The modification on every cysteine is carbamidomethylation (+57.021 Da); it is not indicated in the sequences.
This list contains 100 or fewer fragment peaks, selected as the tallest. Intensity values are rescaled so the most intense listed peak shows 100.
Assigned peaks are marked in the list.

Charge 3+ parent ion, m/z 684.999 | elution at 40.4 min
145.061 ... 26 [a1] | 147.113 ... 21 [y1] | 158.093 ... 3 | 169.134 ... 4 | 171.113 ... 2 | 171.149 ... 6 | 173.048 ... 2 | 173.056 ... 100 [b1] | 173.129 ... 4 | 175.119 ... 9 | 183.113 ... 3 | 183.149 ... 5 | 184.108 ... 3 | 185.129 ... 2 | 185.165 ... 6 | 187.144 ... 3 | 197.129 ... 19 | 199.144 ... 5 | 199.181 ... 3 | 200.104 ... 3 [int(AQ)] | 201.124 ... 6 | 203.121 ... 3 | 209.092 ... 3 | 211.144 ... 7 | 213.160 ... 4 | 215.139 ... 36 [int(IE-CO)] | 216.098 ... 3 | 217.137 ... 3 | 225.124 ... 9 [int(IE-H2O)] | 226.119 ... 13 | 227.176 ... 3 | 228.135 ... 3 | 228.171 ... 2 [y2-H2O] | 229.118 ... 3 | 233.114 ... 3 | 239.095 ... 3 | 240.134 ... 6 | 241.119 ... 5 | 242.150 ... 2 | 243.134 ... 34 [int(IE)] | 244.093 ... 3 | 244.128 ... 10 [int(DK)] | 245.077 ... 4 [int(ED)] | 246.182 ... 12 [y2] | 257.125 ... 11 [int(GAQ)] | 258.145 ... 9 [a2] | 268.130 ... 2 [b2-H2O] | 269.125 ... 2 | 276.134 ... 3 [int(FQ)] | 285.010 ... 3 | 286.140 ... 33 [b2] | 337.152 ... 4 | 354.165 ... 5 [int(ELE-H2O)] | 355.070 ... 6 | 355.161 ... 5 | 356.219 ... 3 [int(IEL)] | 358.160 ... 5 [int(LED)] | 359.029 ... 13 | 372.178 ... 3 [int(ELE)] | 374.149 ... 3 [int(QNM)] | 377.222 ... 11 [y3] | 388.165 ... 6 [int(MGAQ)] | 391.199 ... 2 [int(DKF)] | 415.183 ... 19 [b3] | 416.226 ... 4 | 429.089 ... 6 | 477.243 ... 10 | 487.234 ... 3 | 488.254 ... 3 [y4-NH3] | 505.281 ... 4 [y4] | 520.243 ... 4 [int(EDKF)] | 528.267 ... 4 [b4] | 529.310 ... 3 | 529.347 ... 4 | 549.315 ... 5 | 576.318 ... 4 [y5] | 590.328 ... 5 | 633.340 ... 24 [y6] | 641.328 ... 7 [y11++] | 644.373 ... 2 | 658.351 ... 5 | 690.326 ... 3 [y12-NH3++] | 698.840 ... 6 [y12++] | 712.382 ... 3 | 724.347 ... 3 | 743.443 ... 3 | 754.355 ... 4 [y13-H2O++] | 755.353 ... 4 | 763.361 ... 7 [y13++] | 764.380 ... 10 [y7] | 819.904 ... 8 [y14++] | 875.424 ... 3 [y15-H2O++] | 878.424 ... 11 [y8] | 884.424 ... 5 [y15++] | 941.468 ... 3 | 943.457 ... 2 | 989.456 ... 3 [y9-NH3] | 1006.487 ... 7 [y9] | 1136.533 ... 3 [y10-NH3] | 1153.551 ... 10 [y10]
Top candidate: [+43.0058]-EIELEDKFQNMGAQMVK, very likely
Modifications: carbamylation on the N-terminus
Calculated monoisotopic mass: 2051.9656 Da
Explained intensity: 67%
Cleavages seen: 16 of 16
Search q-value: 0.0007
Protein: Chaperonin GroEL (groL, A0ABD4KMS5)

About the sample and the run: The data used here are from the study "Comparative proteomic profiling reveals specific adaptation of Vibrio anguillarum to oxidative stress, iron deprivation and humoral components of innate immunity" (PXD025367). The sample is from Vibrio anguillarum. The protease here was trypsin. Fragmentation by HCD; spectra measured on Q Exactive.